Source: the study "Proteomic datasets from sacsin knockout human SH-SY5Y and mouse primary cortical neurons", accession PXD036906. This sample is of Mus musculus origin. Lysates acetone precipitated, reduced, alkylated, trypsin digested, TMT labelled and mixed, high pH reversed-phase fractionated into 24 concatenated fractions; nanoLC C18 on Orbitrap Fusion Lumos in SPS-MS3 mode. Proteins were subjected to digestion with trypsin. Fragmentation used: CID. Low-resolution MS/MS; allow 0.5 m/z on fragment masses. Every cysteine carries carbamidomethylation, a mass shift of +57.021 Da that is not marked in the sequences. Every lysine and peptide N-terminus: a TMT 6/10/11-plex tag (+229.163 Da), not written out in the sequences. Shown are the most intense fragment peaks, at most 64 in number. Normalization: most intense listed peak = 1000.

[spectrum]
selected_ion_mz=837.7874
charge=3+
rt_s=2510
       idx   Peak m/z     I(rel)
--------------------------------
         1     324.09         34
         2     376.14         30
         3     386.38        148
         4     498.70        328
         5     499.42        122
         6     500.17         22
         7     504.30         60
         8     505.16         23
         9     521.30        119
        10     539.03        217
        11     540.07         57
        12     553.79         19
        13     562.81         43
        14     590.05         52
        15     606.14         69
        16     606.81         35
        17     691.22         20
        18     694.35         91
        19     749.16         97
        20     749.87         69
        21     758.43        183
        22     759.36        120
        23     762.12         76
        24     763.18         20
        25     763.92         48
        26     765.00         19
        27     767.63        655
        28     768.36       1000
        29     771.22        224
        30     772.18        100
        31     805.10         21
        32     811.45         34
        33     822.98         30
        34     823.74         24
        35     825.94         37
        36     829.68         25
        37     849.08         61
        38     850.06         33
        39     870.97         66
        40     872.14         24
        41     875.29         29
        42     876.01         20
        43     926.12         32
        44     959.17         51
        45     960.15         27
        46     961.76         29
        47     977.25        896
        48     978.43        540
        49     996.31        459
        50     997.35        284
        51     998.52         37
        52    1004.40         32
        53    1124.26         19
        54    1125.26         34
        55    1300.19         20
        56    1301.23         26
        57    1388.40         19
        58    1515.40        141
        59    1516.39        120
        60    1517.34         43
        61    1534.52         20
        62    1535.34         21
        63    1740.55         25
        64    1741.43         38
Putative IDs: {"SSSVTASQPPESQPQPGLQK": 0.99}
Formula: C102[13C]8H181N27[15N]2O37
Theoretical neutral mass: 2510.3382 Da
Mass error: +0.9 ppm
Explained intensity: 70%
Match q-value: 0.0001
Species: Mus musculus
Ion assignments: 768.36 y12 2+ | 977.25 b8 | 978.43 b8 13C | 996.31 y7 | 498.70 y7 2+ | 997.35 y7 13C | 771.22 y5 | 758.43 b13 2+ | 386.38 y5 2+ | 1515.40 b13 | 1516.39 b13 13C | 772.18 y5 13C | 749.16 b13-H2O 2+ | 694.35 b12 2+ | 762.12 b6 | 606.14 y9 2+ | 849.08 b7 | 590.05 b4 | 959.17 b8-H2O | 562.81 y8 2+ | 850.06 b7 13C | 1004.40 b18 2+ | 376.14 y1 | 875.29 y14 2+ | 961.76 y16 2+ | 1740.55 b15 | 1535.34 y12 13C | 763.18 b6 13C | 1534.52 y12 | 691.22 b5